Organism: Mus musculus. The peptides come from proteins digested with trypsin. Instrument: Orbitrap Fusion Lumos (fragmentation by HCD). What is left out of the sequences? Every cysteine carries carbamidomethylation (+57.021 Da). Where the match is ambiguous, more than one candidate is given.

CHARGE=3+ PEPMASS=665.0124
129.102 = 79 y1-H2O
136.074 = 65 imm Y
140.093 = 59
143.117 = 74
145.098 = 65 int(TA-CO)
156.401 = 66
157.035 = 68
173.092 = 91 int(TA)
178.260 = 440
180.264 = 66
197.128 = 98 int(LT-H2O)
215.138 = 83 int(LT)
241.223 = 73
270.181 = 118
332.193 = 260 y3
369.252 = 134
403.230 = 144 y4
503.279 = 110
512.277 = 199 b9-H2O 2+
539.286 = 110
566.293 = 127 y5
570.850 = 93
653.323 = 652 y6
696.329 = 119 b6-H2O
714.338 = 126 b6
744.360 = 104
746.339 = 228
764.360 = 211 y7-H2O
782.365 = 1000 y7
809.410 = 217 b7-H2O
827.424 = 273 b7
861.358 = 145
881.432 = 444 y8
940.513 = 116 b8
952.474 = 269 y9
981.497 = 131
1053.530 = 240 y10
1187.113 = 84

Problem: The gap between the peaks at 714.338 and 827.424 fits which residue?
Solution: Between the peaks lies a gap of 113.086, matching leucine or isoleucine (L/I), for which the residue mass is 113.084.

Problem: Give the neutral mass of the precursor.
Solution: The value is 1992.015 Da, the product of (m/z − 1.00728) and 3.

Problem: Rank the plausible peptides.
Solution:
* ENLNKDLLTAVESYANAK (confidence 99%)

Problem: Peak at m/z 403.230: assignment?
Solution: m/z 403.230, ion y4, the last 4 residues (ANAK), charge 1+.

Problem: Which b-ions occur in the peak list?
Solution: b6, b7 and b8.

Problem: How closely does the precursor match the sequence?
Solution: The expected m/z is 665.0127, making the error -0.5 ppm.